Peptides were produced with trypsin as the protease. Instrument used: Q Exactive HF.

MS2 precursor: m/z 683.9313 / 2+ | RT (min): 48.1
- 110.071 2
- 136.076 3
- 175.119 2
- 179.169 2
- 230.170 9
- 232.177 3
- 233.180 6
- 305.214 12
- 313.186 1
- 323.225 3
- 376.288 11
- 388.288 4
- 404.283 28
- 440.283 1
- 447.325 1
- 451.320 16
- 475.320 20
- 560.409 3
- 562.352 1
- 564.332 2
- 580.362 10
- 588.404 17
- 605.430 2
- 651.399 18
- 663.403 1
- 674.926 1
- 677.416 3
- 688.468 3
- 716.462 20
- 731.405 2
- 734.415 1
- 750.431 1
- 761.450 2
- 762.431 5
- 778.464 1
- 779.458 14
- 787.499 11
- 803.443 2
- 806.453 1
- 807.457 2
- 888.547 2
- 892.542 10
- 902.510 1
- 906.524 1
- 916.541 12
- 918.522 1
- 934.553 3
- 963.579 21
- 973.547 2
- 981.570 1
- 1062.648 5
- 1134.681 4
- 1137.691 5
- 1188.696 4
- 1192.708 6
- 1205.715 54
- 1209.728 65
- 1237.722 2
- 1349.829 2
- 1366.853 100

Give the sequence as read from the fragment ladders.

A neutral mass of 1365.848 Da follows from the precursor at m/z 683.9313 with charge 2+.

Reading from the C-terminal end, the y series starts at water plus a proton (19.018):
y1 451.320: +432.302 = K(+304.21)
y2 580.362: +129.042 = E
y3 651.399: +71.037 = A
y4 779.458: +128.059 = Q
y5 892.542: +113.084 = L/I
y6 963.579: +71.037 = A
Going from the last y ion to the whole peptide (MH+): 403.28 = V with the terminal +304.21

The b ions, taken from the N-terminus, build up from a proton (1.007):
b1 404.283: +403.276 = V with the terminal +304.21
b2 475.320: +71.037 = A
b3 588.404: +113.084 = L/I
b4 716.462: +128.058 = Q
b5 787.499: +71.037 = A
b6 916.541: +129.042 = E
Taking water and the last b ion from MH+ leaves 432.30 = K(+304.21)

The peptide matched here is [+304.2071]-VALQAEK[+304.2071]; its mass is calculated as 1365.848 Da. These steps cannot tell L from I.

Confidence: 0.99
Fragment annotation: whole tag 305.214; internal-ALQ 313.186; a1 376.288; b1 404.283; a2 447.325; y1 451.320; b2 475.320; a3 560.409; y2-H2O 562.352; y2 580.362; b3 588.404; y3 651.399; parent-H2O(2+) 674.926; a4 688.468; b4 716.462; y4-H2O 761.450; y4-NH3 762.431; y4 779.458; b5 787.499; a6 888.547; y5 892.542; b6 916.541; y6 963.579; parent 1366.853